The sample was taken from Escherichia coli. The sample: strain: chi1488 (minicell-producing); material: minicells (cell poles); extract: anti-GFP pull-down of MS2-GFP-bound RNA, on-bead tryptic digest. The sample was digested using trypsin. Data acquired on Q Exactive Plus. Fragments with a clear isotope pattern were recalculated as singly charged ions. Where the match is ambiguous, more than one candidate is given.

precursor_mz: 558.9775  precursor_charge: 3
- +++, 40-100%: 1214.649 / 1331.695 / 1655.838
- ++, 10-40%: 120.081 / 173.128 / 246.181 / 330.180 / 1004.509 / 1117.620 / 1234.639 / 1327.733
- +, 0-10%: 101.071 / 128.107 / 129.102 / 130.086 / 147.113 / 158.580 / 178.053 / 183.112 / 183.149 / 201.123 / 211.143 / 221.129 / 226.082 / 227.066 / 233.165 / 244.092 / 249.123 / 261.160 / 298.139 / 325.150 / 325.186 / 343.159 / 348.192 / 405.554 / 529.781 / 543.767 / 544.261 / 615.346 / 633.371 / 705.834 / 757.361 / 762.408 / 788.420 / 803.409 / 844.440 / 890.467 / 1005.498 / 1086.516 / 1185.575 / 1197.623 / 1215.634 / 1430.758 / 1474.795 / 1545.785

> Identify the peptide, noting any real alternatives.
VTFLPINQESAATKR (prob. 99%)

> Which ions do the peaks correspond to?
101.07: Q immonium
120.08: F immonium
173.13: a2
183.11: b2-H2O
183.15: internal LP-CO
201.12: b2
211.14: internal LP
221.13: internal TF-CO
233.17: internal FL-CO
249.12: internal TF
261.16: internal FL
325.19: internal PIN
330.18: b3-H2O
348.19: b3
633.37: y6
762.41: y7
788.42: y14^2+
890.47: y8
1004.51: y9
1197.62: y11-NH3
1214.65: y11
1327.73: y12
1474.80: y13

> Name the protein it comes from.
Periplasmic murein peptide-binding protein MppA (mppA, P77348), residues 242 to 256.

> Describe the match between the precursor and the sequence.
The m/z should be 558.9773 in theory, so the error is +0.4 ppm.

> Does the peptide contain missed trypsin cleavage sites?
The sequence shows 1: after K14.

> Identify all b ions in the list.
b2 and b3.